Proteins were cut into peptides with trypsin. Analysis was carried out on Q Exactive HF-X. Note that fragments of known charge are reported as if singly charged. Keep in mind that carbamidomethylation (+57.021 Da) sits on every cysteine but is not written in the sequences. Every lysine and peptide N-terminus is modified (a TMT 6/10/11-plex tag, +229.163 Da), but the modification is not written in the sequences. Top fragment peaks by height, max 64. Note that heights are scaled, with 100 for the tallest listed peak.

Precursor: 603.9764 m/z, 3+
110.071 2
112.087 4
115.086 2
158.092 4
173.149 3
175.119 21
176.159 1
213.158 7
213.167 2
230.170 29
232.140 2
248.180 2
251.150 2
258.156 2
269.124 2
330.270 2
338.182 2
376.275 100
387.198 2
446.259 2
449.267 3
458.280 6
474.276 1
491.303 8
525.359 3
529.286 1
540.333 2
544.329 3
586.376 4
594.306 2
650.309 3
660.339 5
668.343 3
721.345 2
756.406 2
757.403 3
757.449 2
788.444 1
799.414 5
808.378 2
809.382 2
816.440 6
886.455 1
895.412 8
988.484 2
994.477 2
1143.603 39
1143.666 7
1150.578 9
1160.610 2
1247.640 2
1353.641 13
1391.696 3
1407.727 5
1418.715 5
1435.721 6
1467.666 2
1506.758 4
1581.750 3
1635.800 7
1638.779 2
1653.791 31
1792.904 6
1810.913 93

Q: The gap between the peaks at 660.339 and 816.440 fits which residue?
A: The difference is 156.101, which corresponds to arginine (R), residue mass 156.101.

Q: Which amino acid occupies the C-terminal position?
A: Arginine, R.

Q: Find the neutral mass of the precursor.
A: Result 1808.907 Da; calc: (m/z − 1.00728) × 3.

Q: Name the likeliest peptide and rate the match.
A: LDSDRVSSASSTAER [99%]

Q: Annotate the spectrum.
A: 112.09 -> immonium R-NH3, 158.09 -> y_1-NH3, 175.12 -> y_1, 230.17 -> cleaved tag, 458.28 -> b_2, 650.31 -> y_6, 660.34 -> b_4, 721.35 -> y_7, 788.44 -> a_5, 799.41 -> b_5-NH3, 808.38 -> y_8, 809.38 -> y_8 13C, 816.44 -> b_5, 895.41 -> y_9, 994.48 -> y_10, 1150.58 -> y_11, 1160.61 -> b_9, 1247.64 -> b_10, 1407.73 -> a_12, 1435.72 -> b_12, 1467.67 -> y_14, 1506.76 -> b_13, 1635.80 -> b_14

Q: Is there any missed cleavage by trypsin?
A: 1; cleavage was missed after R5.

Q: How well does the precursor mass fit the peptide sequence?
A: The error is +0.4 ppm relative to the theoretical m/z of 603.9762.